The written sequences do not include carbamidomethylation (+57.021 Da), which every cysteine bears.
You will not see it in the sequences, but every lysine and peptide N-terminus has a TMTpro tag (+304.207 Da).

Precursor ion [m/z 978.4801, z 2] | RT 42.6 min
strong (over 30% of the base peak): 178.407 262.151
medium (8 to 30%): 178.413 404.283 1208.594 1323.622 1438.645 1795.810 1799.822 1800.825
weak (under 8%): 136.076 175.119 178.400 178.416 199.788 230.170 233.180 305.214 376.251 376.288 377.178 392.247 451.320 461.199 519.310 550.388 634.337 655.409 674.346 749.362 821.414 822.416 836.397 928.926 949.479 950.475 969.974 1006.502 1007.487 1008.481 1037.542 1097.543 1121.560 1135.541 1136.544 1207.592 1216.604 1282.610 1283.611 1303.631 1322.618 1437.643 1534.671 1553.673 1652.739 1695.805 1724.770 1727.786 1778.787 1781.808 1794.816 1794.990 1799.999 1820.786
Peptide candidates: {"VDDDSLGEFPVTN[Deamidated]SR": 0.99}
Mods: deamidation on N13
Monoisotopic mass: 1954.9445 Da
Mass error: +0.6 ppm
Share of listed intensity explained: 34%
Bonds covered: 12 of 14
Taxon: Homo sapiens
Neutral mass: 1954.946 Da
Fragment matches: {"175.119": "y1", "262.151": "y2", "305.214": "cleaved tag", "376.288": "a1", "377.178": "y3", "404.283": "b1", "461.199": "y4-NH3", "519.310": "b2", "634.337": "b3", "674.346": "y6", "749.362": "b4", "821.414": "y7", "822.416": "y7 13C", "836.397": "b5", "949.479": "b6", "969.974": "parent-NH3++", "1006.502": "b7", "1007.487": "y9", "1008.481": "y9 13C", "1135.541": "b8", "1136.544": "b8 13C", "1207.592": "y11", "1282.610": "b9", "1322.618": "y12", "1437.643": "y13", "1534.671": "y14-H2O"}

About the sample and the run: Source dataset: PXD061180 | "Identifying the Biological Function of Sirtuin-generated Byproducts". Sample from Homo sapiens. Digestion of the proteins employed trypsin. Fragmentation: HCD; instrument: Orbitrap Fusion Lumos.